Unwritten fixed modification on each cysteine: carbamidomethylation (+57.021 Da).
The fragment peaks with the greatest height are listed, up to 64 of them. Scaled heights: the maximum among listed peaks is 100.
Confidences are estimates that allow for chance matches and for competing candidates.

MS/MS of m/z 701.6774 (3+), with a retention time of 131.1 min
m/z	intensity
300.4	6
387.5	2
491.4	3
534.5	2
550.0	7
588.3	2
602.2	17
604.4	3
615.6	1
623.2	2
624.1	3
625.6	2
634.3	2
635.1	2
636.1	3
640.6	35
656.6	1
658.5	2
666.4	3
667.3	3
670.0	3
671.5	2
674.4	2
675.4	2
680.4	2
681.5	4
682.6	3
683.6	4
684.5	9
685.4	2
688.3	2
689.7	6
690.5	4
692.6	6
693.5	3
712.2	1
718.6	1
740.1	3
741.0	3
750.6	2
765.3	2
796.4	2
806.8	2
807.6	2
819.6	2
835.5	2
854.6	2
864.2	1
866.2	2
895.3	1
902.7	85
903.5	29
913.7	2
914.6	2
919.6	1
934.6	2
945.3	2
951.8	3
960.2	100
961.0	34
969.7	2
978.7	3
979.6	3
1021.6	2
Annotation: 634.3 [y5], 765.3 [y6], 902.7 [y15^2], 602.2 [y15^3], 960.2 [y16^2], 640.6 [y16^3], 300.4 [b3], 670.0 [b12^2]
Peptide call: ALDPDLDEIEKVMETQEK
Confidence: confident, 99%
Alternatives: nothing close
Elemental formula: C89H147N21O35S; Explained intensity: 55%; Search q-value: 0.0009; Neutral mass: 2102.010 Da; Order taken from the database: A1-L2, P4-V12, E14-K18

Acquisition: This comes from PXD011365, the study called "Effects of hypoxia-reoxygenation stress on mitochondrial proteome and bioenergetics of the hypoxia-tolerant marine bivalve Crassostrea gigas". The sample is from Magallana gigas. Recorded for this sample: material: gill mitochondria; extract: phosphoprotein-enriched mitochondrial proteins. Digestion enzyme: trypsin. Fragmentation | CID. The fragment scans are low resolution (about ±0.5 m/z).